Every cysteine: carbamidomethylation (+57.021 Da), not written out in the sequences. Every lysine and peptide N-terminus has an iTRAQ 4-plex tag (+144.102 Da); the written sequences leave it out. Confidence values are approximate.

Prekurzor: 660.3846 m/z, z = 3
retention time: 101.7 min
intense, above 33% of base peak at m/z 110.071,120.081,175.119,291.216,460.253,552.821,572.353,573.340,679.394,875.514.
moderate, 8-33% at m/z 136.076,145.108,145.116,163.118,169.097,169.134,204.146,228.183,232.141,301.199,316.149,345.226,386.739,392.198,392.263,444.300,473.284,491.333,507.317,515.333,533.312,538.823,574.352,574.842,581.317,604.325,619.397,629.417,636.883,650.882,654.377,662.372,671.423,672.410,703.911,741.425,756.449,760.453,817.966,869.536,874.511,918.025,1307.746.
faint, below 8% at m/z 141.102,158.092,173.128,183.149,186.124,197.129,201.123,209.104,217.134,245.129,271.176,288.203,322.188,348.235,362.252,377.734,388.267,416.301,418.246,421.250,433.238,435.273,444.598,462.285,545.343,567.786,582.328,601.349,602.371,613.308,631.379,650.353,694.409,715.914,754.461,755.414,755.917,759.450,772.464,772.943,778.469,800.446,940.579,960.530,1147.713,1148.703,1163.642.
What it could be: {"SLDIVCKPVPFFLR": "99%"}
Modifications: only the fixed ones
Monoisotopic mass: 1978.1318 Da
Precursor error: +0.1 ppm
Share of listed intensity explained: 53%
Cleavages seen: 12 of 13
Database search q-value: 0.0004
Protein's organism: Homo sapiens
Measured neutral mass: 1978.132 Da
Ion assignments: 120.081: Imm-F, 145.108: tag ion, 158.092: y1-NH3, 169.134: int PV-CO, 175.119: y1, 197.129: int PV, 204.146: a1, 217.134: int PF-CO, 232.141: b1, 245.129: int PF, 271.176: y2-NH3, 288.203: y2, 345.226: b2, 392.198: int PFF, 418.246: y3-NH3, 433.238: int CK, 435.273: y3, 460.253: b3, 545.343: a4, 552.821: b7^2, 573.340: b4, 574.352: b4 13C, 601.349: b8^2, 650.882: b9^2, 654.377: y9^2, 662.372: y5-NH3, 672.410: b5, 679.394: y5, 703.911: y10^2, 760.453: y11^2, 772.943: b11^2, 778.469: y6, 817.966: y12^2, 874.511: y13^2, 875.514: y7, 1147.713: y8, 1148.703: y8 13C, 1307.746: y9

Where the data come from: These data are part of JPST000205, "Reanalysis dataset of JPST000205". The sample analysed here came from Homo sapiens. Protein cleavage by trypsin. MS used: LTQ Orbitrap Velos.